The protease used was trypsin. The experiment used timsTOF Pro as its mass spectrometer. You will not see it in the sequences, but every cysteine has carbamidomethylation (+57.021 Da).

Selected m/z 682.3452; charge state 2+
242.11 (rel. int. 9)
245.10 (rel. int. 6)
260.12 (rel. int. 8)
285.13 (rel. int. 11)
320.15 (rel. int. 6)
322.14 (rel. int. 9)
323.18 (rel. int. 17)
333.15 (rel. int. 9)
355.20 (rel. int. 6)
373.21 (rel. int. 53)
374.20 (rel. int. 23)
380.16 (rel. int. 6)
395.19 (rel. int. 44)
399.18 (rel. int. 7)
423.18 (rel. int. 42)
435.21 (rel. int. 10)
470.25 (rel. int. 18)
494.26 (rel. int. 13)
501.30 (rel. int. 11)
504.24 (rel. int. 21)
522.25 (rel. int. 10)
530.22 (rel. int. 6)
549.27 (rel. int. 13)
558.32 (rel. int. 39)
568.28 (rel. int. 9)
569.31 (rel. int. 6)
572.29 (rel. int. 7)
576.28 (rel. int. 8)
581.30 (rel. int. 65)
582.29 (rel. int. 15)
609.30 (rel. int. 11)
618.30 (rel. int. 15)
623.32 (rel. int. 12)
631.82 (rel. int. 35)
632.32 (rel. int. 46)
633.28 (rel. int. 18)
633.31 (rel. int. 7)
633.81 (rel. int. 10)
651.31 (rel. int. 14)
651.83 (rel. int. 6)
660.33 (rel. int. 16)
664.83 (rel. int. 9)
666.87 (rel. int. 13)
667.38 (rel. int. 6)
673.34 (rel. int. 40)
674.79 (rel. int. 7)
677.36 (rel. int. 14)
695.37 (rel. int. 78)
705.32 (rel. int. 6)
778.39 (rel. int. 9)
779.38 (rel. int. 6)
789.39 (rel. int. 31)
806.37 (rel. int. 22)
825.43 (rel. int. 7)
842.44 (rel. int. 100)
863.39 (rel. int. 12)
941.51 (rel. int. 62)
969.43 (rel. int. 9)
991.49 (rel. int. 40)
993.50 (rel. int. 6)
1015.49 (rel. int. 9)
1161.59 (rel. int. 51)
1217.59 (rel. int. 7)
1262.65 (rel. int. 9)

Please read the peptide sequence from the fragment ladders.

The precursor ion at m/z 682.3452 carries charge 2+, so its neutral mass is 1362.676 Da.

y series, read from the C-terminus, starting from water plus a proton (19.018):
y(n) 373.21: +354.19 = residues left unassigned
y(n) 501.30: +128.09 = K
y(n) 558.32: +57.02 = G
y(n) 695.37: +137.05 = H
y(n) 842.44: +147.07 = F
y(n) 941.51: +99.07 = V
y(n) 1161.59: +220.08 = a mass that would fit G + Y
y(n) 1262.65: +101.06 = T
Remaining mass between the last y ion and MH+: 101.03 = T

b series, read from the N-terminus, beginning at a proton (1.007):
b(n) 260.12: +259.11 = a mass that would fit C(+57.02) + V, or M + Q
b(n) 423.18: +163.06 = Y
b(n) 522.25: +99.07 = V
b(n) 806.37: +284.12 = a mass that would fit F + H
b(n) 863.39: +57.02 = G
b(n) 991.49: +128.10 = K
b(n) 1217.59: +226.10 = a mass that would fit E + P
From the last b ion up to MH+ less water: 128.08 = K

b 260.12 plus y 1161.59 differs from the neutral mass plus two protons by 57.02 = G

These steps get as far as TTGYVFHGK[226.10 Da]K, leaving the gaps open.

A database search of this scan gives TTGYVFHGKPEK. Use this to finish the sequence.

PE accounts for the 226.10 gap (calc. 226.095).
Whole peptide: calculated 1362.693 Da, measured 1362.676.

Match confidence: very strong
Labelled peaks: 242.11: b3-H2O, 260.12: b3, 322.14: int(TGY), 323.18: int(HGK), 355.20: y3-H2O, 373.21: y3, 395.19: a4, 423.18: b4, 494.26: a5, 501.30: y4, 504.24: b5-H2O, 522.25: b5, 558.32: y5, 572.29: y10-H2O^2, 581.30: y10^2, 609.30: b11^2, 623.32: y11-NH3^2, 631.82: y11^2, 632.32: y11^2 iso1, 651.31: b6-H2O, 673.34: precursor-H2O^2, 677.36: y6-H2O, 695.37: y6, 806.37: b7, 842.44: y7, 863.39: b8, 941.51: y8, 991.49: b9, 1161.59: y10, 1217.59: b11, 1262.65: y11